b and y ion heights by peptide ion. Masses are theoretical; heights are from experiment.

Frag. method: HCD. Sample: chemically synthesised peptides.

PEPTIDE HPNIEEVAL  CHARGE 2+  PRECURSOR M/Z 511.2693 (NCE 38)
132.1019	88	y1
203.1390	51	y2
235.1190	70	b2
296.1479	4	b5^2
349.1619	9	b3
462.2459	25	b4
591.2885	28	b5
720.3311	100	b6
819.3995	30	b7
890.4366	6	b8

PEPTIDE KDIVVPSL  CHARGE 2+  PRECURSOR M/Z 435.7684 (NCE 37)
132.1019	64	y1
219.1339	57	y2
244.1292	79	b2
316.1867	76	y3
357.2133	44	b3
415.2551	2	y4
456.2816	100	b4
555.3501	81	b5
739.4349	3	b7

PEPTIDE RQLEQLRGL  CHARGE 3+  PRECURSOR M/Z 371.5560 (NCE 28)
132.1019	95	y1
285.1670	97	b2
345.2245	22	y3
398.2510	100	b3
458.3085	70	y4
527.2936	43	b4
586.3671	77	y5
715.4097	15	y6

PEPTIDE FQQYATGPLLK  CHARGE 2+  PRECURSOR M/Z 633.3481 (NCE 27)
147.1128	7	y1
260.1969	5	y2
276.1343	64	b2
350.2236	1	y7^2
373.2809	1	y3
404.1928	21	b3
431.7553	1	y8^2
470.3337	7	y4
495.7846	5	y9^2
527.3552	21	y5
559.8138	5	y10^2
567.2562	6	b4
628.4028	28	y6
638.2933	3	b5
699.4399	40	y7
739.3409	2	b6
796.3624	1	b7
862.5033	60	y8
990.5618	100	y9
1006.4993	2	b9
1118.6205	1	y10
1119.5834	3	b10

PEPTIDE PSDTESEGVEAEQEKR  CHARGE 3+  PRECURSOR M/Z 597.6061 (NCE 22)
175.1190	7	y1
185.0921	23	b2
300.1190	10	b3
303.2139	14	y2
380.7010	12	y6^2
401.1667	8	b4
445.2223	8	y7^2
523.2673	10	y9^2
530.2093	10	b5
587.7886	6	y10^2
631.3046	25	y11^2
689.3577	6	y5
695.8259	16	y12^2
746.3497	18	y13^2
760.3948	8	y6
803.3054	11	b8
803.8632	78	y14^2
847.3792	100	y15^2
889.4374	10	y7
902.3738	6	b9
1031.4164	6	b10